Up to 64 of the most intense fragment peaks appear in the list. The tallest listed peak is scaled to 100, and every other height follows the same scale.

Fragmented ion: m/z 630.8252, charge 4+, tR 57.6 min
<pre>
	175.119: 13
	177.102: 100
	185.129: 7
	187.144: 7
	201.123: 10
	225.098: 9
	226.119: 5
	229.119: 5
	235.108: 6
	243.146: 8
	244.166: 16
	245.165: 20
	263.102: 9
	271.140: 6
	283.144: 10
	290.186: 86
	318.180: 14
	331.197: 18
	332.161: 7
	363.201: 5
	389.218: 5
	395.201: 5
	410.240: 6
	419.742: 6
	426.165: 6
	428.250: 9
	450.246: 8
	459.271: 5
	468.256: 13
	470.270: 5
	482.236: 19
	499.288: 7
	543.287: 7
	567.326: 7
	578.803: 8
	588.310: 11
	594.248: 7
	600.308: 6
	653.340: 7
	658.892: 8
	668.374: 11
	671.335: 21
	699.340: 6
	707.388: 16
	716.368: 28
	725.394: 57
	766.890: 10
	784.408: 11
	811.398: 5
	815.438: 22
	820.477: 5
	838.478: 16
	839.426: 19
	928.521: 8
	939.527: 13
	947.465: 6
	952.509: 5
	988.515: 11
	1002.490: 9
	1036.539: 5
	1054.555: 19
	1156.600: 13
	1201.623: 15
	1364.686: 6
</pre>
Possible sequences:
1. (cam)-FIADKLAGDPAYFDTLGTVHSPK: 0.70
2. something else: 0.30
Peak annotations:
177.102  a1
185.129  internal-IA
201.123  internal-TV
225.098  internal-HS
226.119  y4-NH3++
235.108  internal-AY
244.166  y2
263.102  internal-FD
290.186  a2
318.180  b2
331.197  y3
332.161  internal-PAY
363.201  y7++
389.218  b3
395.201  internal-GTVH
419.742  y8++
426.165  internal-YFD
428.250  internal-IADK
450.246  y4-H2O
468.256  y4
470.270  y9++
543.287  b10++
567.326  y5
578.803  b11++
668.374  y6
707.388  y7-H2O
725.394  y7
766.890  y14++
838.478  y8
939.527  y9
988.515  b9
1036.539  y10-H2O
1054.555  y10
1156.600  b11
1201.623  y11
1364.686  y12

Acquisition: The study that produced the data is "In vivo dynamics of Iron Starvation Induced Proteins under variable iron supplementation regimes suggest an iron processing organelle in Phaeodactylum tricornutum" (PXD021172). The sample analysed here came from Phaeodactylum tricornutum. Sample details: material: cells. The protease used was trypsin. Note that the instrument was Q Exactive Plus.